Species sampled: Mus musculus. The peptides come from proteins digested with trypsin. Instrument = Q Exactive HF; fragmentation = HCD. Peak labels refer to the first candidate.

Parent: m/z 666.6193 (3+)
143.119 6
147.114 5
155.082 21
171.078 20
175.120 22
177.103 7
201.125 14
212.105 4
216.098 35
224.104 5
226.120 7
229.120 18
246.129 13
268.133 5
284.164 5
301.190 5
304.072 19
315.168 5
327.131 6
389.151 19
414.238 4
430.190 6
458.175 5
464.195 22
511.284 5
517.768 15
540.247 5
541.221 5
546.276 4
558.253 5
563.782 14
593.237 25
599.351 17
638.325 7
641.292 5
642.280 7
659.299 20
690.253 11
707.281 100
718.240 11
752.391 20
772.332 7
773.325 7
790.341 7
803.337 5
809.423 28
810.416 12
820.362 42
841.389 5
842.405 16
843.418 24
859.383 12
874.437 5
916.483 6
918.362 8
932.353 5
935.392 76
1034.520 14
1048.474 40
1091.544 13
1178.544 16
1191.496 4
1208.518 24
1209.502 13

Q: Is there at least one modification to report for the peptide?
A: Yes, list carbamidomethylation on C8 and carbamidomethylation on C14.

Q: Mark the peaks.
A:
175.120 y1 +R
464.195 y3 +C[+57.0215]E
593.237 y4 +E
707.281 y5 +N
820.362 y6 +I
935.392 y7 +D
1048.474 y8 +L
1208.518 y9 +C[+57.0215]
216.098 b2 +TN
315.168 b3 +V
430.190 b4 +D
558.253 b5 +Q
659.299 b6 +T
790.341 b7 +M
690.253 y5-NH3
803.337 y6-NH3
918.362 y7-NH3
540.247 b5-H2O
541.221 b5-NH3
641.292 b6-H2O
642.280 b6-NH3
772.332 b7-H2O
932.353 b8-H2O
201.125 int(LD-CO)
229.120 int(LD)
389.151 int(C[+57.0215]LD)

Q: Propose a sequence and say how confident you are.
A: TNVDQTMC[+57.0215]LDINEC[+57.0215]ER
Conf.: 99%

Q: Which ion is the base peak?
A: mz=707.281; ion=y5; description=the last 5 residues (NECER), charge 1+